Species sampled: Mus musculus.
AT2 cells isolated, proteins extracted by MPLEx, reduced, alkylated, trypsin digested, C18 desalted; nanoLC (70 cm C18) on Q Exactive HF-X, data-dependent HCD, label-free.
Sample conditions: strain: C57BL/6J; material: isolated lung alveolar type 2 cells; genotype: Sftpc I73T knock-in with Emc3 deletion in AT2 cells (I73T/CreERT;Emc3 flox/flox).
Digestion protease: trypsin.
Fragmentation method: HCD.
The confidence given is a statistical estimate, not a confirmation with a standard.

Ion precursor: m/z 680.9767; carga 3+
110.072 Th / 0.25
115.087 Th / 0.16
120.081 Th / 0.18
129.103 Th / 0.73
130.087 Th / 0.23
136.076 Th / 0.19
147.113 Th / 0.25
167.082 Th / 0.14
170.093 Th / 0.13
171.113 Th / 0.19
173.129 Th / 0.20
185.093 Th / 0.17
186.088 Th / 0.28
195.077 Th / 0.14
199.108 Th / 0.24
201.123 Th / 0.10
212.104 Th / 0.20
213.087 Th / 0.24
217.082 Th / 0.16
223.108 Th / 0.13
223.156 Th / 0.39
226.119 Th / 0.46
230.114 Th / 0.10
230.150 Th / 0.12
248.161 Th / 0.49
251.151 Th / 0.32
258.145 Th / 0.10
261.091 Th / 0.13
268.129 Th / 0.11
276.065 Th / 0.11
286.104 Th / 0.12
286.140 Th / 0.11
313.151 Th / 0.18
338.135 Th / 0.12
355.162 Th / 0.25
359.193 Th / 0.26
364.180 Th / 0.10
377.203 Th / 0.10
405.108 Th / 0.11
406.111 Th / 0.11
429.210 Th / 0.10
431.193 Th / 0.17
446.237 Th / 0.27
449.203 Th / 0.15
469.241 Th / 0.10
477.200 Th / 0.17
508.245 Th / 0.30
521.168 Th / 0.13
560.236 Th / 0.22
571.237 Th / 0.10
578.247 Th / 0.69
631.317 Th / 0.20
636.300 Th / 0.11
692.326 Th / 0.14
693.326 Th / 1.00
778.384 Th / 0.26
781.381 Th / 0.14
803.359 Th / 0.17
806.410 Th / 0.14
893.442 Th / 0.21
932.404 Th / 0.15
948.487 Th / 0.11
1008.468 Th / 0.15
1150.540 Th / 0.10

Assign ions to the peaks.
* 147.113 = y1
* 248.161 = y2
* 377.203 = y3
* 508.245 = y4
* 636.300 = y5
* 693.326 = y6
* 806.410 = y7
* 893.442 = y8
* 1008.468 = y9
* 199.108 = b2
* 286.140 = b3
* 449.203 = b4
* 578.247 = b5
* 803.359 = b7
* 932.404 = b8
* 129.103 = y1-H2O
* 130.087 = y1-NH3
* 230.150 = y2-H2O
* 359.193 = y3-H2O
* 268.129 = b3-H2O
* 431.193 = b4-H2O
* 560.236 = b5-H2O
* 171.113 = a2
* 258.145 = a3
* 167.082 = int(PS-H2O)
* 173.129 = int(SL-CO)
* 185.093 = int(PS)
* 186.088 = int(GQ)
* 201.123 = int(SL)
* 217.082 = int(TD)
* 226.119 = int(PQ)
* 261.091 = int(ME)
* 355.162 = int(EPQ)
* 477.200 = int(PSYE)
* 571.237 = int(PQETD)
* 136.076 = imm(Y)

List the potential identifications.
TPSYEPQETDSLGQMETK
Reliability: confident

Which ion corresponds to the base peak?
The peak at m/z 693.326 is assigned to y6, which represents the last 6 residues (GQMETK), charge 1+.

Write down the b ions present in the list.
b2, b3, b4, b5, b7 and b8.

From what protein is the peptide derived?
Periplakin (Ppl, Q9R269), residues 747 to 764.

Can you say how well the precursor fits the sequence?
By calculation the m/z is 680.9737, which means an error of +4.4 ppm.